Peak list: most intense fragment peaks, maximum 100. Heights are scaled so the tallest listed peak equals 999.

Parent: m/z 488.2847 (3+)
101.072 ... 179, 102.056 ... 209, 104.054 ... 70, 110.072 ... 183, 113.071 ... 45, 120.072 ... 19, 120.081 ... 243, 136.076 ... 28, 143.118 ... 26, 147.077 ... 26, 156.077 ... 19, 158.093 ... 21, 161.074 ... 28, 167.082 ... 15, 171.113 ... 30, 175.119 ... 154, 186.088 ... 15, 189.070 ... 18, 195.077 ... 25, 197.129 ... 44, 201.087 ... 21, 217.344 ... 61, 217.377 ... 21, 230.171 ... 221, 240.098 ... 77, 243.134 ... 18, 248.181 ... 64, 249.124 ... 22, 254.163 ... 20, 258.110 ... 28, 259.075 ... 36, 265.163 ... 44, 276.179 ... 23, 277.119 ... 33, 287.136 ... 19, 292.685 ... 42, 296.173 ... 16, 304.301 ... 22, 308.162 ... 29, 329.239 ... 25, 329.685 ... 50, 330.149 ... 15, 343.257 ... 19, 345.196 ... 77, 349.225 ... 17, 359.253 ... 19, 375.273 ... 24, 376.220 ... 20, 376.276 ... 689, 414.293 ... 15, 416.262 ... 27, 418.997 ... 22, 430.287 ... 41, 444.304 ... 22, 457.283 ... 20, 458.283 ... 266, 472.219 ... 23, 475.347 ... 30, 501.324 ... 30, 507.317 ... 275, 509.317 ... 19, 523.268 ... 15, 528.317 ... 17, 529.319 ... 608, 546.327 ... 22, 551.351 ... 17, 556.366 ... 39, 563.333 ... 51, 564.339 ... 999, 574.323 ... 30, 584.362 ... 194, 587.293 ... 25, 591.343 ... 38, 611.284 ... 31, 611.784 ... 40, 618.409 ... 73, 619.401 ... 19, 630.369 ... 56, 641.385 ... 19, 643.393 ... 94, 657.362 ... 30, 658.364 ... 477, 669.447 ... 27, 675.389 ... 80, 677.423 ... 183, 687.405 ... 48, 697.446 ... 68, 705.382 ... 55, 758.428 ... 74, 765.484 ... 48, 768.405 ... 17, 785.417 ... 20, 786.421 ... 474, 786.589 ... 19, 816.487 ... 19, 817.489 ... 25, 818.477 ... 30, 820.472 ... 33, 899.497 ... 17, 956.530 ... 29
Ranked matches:
- (tmt)-DIAEQLGMK(tmt) 99%
Elemental formula: C58[13C]8H113N13[15N]2O19S
Calculated monoisotopic mass: 1461.8267 Da
Precursor error: +3.8 ppm
Explained intensity: 65%
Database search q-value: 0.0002
Observed mass: 1461.832 Da
Order not fixed by the main ion series: none
Peak annotations: 101.072 (immonium Q), 102.056 (immonium E), 104.054 (immonium M), 143.118 (int. LG-CO), 161.074 (int. GM-CO), 171.113 (int. LG), 189.070 (int. GM), 201.087 (int. AE), 230.171 (cleaved tag), 240.098 (int. EQ-H2O), 254.163 (y2^2), 258.110 (int. EQ), 345.196 (b1), 359.253 (y1-NH3), 376.276 (y1), 430.287 (a2), 458.283 (b2), 501.324 (a3), 507.317 (y2), 529.319 (b3), 546.327 (y3-H2O), 564.339 (y3), 630.369 (a4), 658.364 (b4), 677.423 (y4), 758.428 (a5), 768.405 (b5-H2O), 786.421 (b5), 899.497 (b6), 956.530 (b7)

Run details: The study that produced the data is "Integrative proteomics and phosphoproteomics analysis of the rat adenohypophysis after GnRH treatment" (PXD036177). Biological source: Rattus norvegicus. Sample details: material: adenohypophysis; multiplexed conditions: negative control and GnRH (gonadorelin) treated. Digestion enzyme: trypsin. Peptides were fragmented with HCD and the spectra were recorded on Q Exactive HF.